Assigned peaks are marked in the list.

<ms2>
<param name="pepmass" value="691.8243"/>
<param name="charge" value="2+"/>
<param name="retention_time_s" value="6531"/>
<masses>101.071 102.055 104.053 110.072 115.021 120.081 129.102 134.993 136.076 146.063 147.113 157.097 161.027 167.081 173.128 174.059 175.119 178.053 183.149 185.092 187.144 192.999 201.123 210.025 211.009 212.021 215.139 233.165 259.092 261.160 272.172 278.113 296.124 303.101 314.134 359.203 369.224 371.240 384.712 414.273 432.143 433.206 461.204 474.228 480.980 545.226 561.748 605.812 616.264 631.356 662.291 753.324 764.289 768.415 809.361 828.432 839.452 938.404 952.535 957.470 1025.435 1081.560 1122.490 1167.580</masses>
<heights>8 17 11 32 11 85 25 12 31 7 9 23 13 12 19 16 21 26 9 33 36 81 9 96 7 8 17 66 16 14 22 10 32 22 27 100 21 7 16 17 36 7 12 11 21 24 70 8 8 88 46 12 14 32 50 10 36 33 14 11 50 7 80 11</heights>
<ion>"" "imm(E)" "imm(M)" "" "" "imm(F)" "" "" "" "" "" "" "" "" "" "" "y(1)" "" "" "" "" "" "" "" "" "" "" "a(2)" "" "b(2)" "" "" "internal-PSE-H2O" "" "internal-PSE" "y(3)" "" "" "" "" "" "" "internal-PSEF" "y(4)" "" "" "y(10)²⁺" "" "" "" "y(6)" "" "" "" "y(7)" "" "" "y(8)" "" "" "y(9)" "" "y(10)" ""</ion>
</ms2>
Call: FLPSEFGMDPSR 99%
Modifications: none
Mass error: +0.3 ppm
Intensity explained: 42%
Bonds covered: 8 of 11

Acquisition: Sample from Arabidopsis thaliana. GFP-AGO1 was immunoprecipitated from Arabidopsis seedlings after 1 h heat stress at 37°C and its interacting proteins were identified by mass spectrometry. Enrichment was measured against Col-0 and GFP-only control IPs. Recorded for this sample: material: seedlings, GFP immunoprecipitate. Protease: trypsin. Run on Q Exactive Plus.